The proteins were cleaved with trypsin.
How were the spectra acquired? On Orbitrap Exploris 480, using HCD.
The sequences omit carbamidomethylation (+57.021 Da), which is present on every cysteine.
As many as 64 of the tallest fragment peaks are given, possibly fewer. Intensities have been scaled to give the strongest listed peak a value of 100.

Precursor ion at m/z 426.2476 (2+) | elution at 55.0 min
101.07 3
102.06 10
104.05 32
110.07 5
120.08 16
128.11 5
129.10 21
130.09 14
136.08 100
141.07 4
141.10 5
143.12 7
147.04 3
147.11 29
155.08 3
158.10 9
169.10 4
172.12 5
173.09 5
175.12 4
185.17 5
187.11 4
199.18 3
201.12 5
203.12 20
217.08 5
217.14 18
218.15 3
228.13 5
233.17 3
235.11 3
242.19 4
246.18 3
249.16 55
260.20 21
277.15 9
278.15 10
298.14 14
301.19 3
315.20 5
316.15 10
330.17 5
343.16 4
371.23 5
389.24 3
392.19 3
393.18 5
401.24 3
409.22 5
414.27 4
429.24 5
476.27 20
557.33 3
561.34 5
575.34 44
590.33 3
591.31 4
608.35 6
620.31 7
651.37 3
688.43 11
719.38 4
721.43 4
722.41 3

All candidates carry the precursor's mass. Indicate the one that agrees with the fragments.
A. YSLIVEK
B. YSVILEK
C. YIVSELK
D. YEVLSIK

C; YIVSELK. b and y ion matches: 2 for A, 3 for B, 7 for C and 4 for D.

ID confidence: 0.99
Explained peaks: {"imm E": 102.06, "y1-H2O": 129.10, "y1-NH3": 130.09, "imm Y": 136.08, "y1": 147.11, "internal VS-H2O": 169.10, "internal VS": 187.11, "internal SE": 217.08, "y2-H2O": 242.19, "a2": 249.16, "y2": 260.20, "b2": 277.15, "internal VSE-H2O": 298.14, "internal VSE": 316.15, "internal SEL": 330.17, "y3-H2O": 371.23, "y3": 389.24, "internal IVSE": 429.24, "y4": 476.27, "y5-H2O": 557.33, "y5": 575.34, "y6": 688.43}